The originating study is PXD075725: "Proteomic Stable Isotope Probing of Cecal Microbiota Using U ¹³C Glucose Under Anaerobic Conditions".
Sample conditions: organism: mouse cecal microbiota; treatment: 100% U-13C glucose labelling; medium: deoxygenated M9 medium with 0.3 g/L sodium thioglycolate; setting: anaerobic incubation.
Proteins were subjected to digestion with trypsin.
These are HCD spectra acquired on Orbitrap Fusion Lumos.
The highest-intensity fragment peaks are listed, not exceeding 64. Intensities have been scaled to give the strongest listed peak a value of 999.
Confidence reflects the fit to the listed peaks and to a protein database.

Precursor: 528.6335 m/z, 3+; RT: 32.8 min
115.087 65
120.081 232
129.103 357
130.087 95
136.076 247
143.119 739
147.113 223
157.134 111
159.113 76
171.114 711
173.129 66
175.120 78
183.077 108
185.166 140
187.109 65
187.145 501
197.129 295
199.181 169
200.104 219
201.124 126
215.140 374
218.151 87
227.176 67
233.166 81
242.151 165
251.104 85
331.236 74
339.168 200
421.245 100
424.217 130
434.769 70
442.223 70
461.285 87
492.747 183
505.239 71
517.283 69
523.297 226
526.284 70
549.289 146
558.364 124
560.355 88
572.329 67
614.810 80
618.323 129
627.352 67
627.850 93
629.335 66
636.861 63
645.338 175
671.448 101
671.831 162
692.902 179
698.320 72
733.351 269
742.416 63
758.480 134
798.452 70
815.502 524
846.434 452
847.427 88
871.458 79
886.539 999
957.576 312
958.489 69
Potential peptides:
1. AQLQQAEAALVSARK (90%)
Modifications: none; Chemical formula: C67H118N22O22; Calculated mass: 1582.8791 Da; Share of listed intensity explained: 15%; Backbone bonds with an ion: 5 of 14; Neutral mass: 1582.879 Da
Ions assigned:
129.10 y1-H2O
130.09 y1-NH3
147.11 y1
183.08 b2-NH3
200.10 b2
424.22 b4-NH3
461.29 y4
560.36 y5
572.33 y11++
627.35 y12-H2O++
627.85 y12-NH3++
692.90 y13++